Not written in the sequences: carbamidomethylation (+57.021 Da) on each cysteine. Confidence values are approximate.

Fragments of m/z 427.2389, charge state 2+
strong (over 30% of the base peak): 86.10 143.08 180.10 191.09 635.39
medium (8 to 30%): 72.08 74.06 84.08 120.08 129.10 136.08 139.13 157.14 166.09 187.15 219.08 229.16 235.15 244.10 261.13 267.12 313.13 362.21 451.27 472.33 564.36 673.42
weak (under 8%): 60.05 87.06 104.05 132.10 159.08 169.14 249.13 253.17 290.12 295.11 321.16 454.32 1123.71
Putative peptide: SMAIIRY
Confidence in the match: 0.95
Not ruled out: nothing close
Modified residues: none
Chemical formula: C38H64N10O10S
Calculated monoisotopic mass: 852.4528 Da
Error: +12.3 ppm
Bonds covered: 3 of 6
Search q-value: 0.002
Protein match: Glutathione S-transferase class-mu 26 kDa isozyme (P08515)
Precursor neutral mass: 852.463 Da
Peak identities:
y(5)+ 635.39
immonium L/I 86.10
a(2)+ 191.09
b(2)+ 219.08
y(4)+ 564.36
y(3)+ 451.27
immonium Y 136.08
b(3)+ 290.12
immonium M 104.05
a(1)+ 60.05
y(2)-NH3+ 321.16
int AIIR 454.32

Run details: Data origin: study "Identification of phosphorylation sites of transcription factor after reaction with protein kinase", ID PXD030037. Sample species: Malus domestica. In vitro kinase reaction products separated by 10% SDS-PAGE and stained with Coomassie; in-gel chymotrypsin digestion; nanoflow UPLC on an in-house C18 column (6-95% acetonitrile); Q Exactive top-20 data-dependent acquisition. Experimental condition: extract: in-gel chymotrypsin digest. Proteolysis: chymotrypsin. Data were collected on Q Exactive.